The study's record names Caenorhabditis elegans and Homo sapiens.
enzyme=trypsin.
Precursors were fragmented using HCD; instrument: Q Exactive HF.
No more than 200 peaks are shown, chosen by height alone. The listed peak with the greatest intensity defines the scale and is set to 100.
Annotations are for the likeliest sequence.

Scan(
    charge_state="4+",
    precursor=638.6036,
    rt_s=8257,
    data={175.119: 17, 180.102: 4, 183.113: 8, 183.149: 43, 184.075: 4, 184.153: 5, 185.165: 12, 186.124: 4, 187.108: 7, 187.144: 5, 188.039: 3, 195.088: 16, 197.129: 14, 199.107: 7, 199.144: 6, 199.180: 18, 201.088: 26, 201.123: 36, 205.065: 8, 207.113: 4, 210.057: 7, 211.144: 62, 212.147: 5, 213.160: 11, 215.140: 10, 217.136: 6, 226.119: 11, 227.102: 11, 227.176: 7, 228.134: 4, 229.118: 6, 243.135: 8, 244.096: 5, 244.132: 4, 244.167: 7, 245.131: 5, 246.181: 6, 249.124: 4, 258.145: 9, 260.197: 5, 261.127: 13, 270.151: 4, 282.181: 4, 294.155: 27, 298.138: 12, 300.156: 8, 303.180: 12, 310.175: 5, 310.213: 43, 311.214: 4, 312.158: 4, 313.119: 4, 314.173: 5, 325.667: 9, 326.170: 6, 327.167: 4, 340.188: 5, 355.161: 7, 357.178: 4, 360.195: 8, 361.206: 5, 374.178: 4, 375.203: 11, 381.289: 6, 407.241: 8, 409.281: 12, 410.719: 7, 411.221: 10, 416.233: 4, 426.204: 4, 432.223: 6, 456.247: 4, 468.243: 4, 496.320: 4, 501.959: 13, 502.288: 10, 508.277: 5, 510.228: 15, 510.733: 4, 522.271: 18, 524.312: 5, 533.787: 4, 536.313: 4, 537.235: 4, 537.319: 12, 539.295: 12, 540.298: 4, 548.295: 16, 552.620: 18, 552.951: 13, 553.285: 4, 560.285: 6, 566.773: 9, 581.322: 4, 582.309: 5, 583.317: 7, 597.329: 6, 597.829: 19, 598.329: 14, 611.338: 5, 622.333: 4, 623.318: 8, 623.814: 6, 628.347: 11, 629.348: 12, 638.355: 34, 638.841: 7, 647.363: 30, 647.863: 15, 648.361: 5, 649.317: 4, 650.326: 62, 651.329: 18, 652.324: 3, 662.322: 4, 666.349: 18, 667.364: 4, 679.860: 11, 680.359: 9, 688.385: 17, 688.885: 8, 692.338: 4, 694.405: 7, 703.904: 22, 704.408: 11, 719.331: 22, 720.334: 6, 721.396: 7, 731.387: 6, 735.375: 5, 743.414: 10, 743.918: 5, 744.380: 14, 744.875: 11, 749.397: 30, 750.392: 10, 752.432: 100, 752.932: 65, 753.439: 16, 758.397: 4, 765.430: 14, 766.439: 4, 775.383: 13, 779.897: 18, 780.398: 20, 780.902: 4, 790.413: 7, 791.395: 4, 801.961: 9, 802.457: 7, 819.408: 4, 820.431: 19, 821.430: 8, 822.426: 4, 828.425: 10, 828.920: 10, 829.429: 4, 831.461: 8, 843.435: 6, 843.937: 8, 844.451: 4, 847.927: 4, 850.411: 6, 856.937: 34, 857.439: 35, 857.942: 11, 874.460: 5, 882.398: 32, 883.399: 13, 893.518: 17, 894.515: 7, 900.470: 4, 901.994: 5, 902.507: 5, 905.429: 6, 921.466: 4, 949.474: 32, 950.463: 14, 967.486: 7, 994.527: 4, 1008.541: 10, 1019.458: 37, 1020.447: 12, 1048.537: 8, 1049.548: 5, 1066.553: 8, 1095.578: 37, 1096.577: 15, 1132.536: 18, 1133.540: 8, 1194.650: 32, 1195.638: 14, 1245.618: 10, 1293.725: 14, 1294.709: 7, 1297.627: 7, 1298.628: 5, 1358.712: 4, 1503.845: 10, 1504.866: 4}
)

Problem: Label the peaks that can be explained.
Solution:
- y4, 537.319
- y5 +E, 666.349
- y6 +V, 765.430
- y7 +K, 893.518
- y8 +D, 1008.541
- y9 +S, 1095.578
- y9(2+), 548.295
- y10 +V, 1194.650
- y10(2+), 597.829
- y11 +V, 1293.725
- y11(2+), 647.363
- y12(2+) +L, 703.904
- y13 +P, 1503.845
- y13(2+), 752.432
- y13(3+), 501.959
- y14(2+) +V, 801.961
- y16(2+) +AE, 901.994
- b2 +GH, 195.088
- b3 +V, 294.155
- b4 +I, 407.241
- b5 +D, 522.271
- b6 +Q, 650.326
- b6(2+), 325.667
- b7 +V, 749.397
- b7(2+), 375.203
- b8 +A, 820.431
- b8(2+), 410.719
- b9 +E, 949.474
- b10 +V, 1048.537
- b18(3+), 629.348
- y3-NH3(2+), 217.136
- y9-H2O(2+), 539.295
- y13-H2O(2+), 743.414
- b7-H2O, 731.387
- a6, 622.333
- a7, 721.396
- internal PL-CO, 183.149
- internal VI-CO, 185.165
- internal VS, 187.108
- internal VP, 197.129
- internal VV, 199.144
- internal AE, 201.088
- internal ID-CO, 201.123
- internal PL, 211.144
- internal VI, 213.160
- internal QV, 228.134
- internal ID, 229.118
- internal DK, 244.132
- internal VAE, 300.156
- internal VPL, 310.213
- internal EVP, 326.170
- internal IDQ, 357.178
- internal VPLV, 409.281
- internal VIDQ, 456.247
- internal PLVVSD, 611.338
- internal PL-CO isotope, 184.153
- internal PL isotope, 212.147
- internal VPL isotope, 311.214
- y10(2+) isotope, 598.329
- y11(2+) isotope, 647.863
- y11(2+) 2nd isotope, 648.361
- b6 isotope, 651.329
- y12(2+) isotope, 704.408
- y13-H2O(2+) isotope, 743.918
- y13(2+) isotope, 752.932
- y13(2+) 2nd isotope, 753.439
- y6 isotope, 766.439
- y14(2+) isotope, 802.457
- b8 isotope, 821.430
- b8 2nd isotope, 822.426
- y7 isotope, 894.515
- b10 isotope, 1049.548
- y9 isotope, 1096.577

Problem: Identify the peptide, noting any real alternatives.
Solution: GHVIDQVAEVPLVVSDKVESFRK
Estimated probability: 99%

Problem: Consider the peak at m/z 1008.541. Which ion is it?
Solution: The annotation at m/z 1008.541 is y8, which stands for the last 8 residues (DKVESFRK), charge 1+.

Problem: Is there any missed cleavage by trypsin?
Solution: The enzyme failed to cut after K17 and R22, giving a count of 2.

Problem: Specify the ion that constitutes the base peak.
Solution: You are looking at y13(2+) at m/z 752.432, which corresponds to the last 13 residues (PLVVSDKVESFRK), charge 2+.

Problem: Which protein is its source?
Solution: Large ribosomal subunit protein uL4 (rpl-4, O02056, Caenorhabditis elegans), residues 140 to 162.